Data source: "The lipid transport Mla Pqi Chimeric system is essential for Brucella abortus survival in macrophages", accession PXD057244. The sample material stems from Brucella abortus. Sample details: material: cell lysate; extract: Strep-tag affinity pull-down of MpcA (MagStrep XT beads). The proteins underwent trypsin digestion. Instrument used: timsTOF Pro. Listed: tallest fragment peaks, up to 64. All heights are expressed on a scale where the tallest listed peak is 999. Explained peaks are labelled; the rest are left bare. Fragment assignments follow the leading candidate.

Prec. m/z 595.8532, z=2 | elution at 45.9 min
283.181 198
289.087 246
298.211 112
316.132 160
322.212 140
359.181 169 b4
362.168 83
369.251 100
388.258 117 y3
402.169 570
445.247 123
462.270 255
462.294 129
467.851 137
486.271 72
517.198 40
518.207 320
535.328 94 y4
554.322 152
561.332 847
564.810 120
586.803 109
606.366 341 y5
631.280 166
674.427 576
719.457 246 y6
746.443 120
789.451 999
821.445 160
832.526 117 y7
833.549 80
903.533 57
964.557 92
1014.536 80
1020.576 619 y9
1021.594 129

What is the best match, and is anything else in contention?
1. AVGMILAFLQK | almost certain